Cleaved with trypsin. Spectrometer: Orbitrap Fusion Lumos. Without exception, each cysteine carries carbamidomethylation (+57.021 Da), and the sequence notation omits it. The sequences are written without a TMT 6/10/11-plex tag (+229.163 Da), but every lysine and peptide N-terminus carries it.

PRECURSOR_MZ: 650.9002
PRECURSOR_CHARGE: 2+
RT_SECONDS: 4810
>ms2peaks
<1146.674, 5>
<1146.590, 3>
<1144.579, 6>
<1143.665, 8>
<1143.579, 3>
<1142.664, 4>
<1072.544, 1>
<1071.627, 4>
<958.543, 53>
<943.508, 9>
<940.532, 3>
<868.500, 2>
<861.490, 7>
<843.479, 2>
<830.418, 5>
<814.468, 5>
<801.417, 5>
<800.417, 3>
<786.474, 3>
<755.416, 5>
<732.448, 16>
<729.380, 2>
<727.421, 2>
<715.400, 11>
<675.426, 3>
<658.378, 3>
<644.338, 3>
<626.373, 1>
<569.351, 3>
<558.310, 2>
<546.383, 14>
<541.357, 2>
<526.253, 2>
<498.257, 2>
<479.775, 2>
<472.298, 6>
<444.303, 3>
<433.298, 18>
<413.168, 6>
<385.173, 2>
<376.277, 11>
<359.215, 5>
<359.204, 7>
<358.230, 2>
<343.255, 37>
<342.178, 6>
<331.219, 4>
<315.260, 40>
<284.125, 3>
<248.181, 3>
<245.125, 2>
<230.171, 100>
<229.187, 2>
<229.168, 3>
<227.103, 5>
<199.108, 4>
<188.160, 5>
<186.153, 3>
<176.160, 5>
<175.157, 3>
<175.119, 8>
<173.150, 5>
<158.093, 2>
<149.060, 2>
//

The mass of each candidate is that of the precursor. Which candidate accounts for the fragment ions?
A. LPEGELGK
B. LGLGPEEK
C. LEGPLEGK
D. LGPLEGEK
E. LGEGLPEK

Choice A (LPEGELGK).

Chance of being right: 0.99
Peak assignments:
intact tag	230.171
y7	958.543
a1	315.260
b1	343.255
y2	433.298
y5	732.448
y3	546.383
y1	376.277
y6	861.490
int PEGE	413.168
b5	755.416
int PE	227.103
int PE-CO	199.108
int PEG	284.125
b3	569.351
y7-H2O	940.532
y4	675.426
a5	727.421
int PEGEL	526.253
b6	868.500
y6-H2O	843.479
y7(2+)	479.775
a3	541.357
b4	626.373